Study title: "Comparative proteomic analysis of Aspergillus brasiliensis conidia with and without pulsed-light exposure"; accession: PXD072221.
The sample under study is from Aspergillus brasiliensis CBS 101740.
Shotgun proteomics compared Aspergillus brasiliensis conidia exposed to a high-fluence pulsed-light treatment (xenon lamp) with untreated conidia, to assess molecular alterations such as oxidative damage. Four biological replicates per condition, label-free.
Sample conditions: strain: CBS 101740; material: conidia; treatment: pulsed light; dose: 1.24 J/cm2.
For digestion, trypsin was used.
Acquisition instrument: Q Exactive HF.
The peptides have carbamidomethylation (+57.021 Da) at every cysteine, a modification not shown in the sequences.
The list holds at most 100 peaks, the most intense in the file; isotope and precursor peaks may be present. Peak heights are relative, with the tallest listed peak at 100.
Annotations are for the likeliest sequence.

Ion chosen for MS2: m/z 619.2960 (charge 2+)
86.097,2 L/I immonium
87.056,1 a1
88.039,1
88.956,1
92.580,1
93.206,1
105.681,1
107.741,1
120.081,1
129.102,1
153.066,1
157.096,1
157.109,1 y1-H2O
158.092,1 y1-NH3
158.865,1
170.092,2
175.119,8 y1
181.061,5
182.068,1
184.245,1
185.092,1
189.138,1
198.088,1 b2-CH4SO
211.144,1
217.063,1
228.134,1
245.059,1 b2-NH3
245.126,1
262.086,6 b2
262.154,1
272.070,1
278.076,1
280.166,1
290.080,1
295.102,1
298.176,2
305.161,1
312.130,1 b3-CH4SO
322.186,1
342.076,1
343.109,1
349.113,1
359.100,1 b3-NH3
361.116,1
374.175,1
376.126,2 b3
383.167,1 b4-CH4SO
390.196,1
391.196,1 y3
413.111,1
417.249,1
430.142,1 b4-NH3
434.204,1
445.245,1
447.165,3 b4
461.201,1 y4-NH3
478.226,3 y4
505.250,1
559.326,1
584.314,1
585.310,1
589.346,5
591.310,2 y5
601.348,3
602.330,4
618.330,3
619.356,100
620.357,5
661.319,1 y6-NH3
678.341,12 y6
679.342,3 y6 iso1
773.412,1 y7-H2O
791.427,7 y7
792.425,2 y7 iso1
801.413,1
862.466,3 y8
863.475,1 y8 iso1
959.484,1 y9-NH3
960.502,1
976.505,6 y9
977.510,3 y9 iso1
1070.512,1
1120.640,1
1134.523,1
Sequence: NM(ox)NAISLSSER 99%
Calculated monoisotopic mass: 1236.5769 Da; Intensity explained: 32%; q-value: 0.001; Organism: Aspergillus brasiliensis; Neutral mass: 1236.577 Da